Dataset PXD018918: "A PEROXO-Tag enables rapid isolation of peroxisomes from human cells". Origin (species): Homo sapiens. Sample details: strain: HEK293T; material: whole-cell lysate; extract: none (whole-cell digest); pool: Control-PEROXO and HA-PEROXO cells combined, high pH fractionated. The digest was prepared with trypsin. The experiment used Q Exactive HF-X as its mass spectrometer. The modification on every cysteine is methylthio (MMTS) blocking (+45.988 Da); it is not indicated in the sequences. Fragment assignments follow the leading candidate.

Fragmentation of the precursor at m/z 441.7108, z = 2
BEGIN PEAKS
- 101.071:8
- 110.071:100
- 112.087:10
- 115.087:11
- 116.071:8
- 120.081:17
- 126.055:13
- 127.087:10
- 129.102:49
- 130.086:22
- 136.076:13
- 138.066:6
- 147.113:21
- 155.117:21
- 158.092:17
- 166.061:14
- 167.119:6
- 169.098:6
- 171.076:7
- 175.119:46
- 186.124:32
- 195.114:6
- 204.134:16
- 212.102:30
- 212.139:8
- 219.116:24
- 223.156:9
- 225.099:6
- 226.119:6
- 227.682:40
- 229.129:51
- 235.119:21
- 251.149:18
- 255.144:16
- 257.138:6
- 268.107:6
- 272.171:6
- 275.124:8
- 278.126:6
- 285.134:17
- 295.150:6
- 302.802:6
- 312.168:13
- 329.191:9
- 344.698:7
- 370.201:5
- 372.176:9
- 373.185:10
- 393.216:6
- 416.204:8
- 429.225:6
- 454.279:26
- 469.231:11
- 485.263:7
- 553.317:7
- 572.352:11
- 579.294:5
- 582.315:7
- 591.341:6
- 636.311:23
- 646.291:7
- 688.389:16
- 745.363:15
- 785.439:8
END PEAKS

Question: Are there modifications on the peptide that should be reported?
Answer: Yes, the peptide bears oxidation on M1.

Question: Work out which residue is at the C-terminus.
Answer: R, arginine.

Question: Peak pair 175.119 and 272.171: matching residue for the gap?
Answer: Difference 97.052, in line with proline (P) (residue mass 97.053).

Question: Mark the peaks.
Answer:
175.119 y1 +R
272.171 y2 +P
329.191 y3 +G
579.294 y5 +SY
636.311 y6 +G
158.092 y1-NH3
255.144 y2-NH3
312.168 y3-NH3
219.116 a2
112.087 imm R-NH3
136.076 imm Y

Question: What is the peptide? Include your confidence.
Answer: M(ox)VGSYGPR
Confidence: very high